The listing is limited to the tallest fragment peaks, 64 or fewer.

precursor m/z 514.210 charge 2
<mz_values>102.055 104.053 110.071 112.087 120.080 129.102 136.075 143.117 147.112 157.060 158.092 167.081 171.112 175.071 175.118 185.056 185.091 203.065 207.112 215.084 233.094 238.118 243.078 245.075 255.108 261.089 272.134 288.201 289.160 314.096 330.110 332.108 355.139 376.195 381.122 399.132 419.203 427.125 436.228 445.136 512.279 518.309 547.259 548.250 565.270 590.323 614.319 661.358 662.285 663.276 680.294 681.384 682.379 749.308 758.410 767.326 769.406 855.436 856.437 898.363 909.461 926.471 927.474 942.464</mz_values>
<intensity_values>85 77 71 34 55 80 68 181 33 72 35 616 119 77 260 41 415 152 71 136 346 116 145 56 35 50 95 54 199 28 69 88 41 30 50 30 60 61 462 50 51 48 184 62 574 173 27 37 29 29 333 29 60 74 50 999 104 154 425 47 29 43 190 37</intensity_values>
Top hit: EMSDEFNR
Posterior probability: 99%
Calculated monoisotopic mass: 1026.4077 Da | Backbone bonds with an ion: 7 of 7 | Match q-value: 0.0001 | Protein match: NAD(P) transhydrogenase subunit alpha (VC_A0563, Q9KM26) | Residues the ladder does not order: none
Peak assignments:
m/z 767.326: y6
m/z 565.270: y4
m/z 436.228: y3
m/z 233.094: a2
m/z 680.294: y5
m/z 175.118: y1
m/z 289.160: y2
m/z 547.259: y4-H2O
m/z 203.065: internal-SD
m/z 243.078: b2-H2O
m/z 272.134: y2-NH3
m/z 332.108: internal-SDE
m/z 102.055: a1
m/z 175.071: internal-SD-CO
m/z 104.053: immonium M
m/z 330.110: b3-H2O
m/z 419.203: y3-NH3
m/z 245.075: internal-DE
m/z 120.080: immonium F
m/z 261.089: b2
m/z 445.136: b4-H2O
m/z 898.363: y7
m/z 185.056: internal-SD-H2O
m/z 158.092: y1-NH3
m/z 112.087: immonium R-NH3
m/z 663.276: y5-NH3
m/z 662.285: y5-H2O
m/z 314.096: internal-SDE-H2O

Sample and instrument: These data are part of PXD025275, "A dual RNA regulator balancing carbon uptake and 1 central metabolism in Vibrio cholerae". This sample is of Vibrio cholerae O1 biovar El Tor str. N16961 origin. Co-immunoprecipitation proteomics to identify proteins binding the small protein VcdP in Vibrio cholerae. Wild-type cells carrying an empty vector control or a SPA-tagged VcdP over-expression plasmid were pulled down with anti-FLAG antibody, in three replicates each. Anti-FLAG co-immunoprecipitation from mid-log LB cultures; SP3 cleanup, reduction, alkylation, trypsin digestion; nanoLC on Acclaim PepMap C18 (50 cm) coupled to Q Exactive Plus; Proteome Discoverer SequestHT search. Sample details: material: cell lysate immunoprecipitate; genotype: wild type with SPA-tagged vcdP over-expression plasmid; treatment: anti-FLAG pull-down; medium: LB; time: mid-log phase. Digestion protease: trypsin. Peptides were fragmented with HCD and the spectra were recorded on Q Exactive Plus.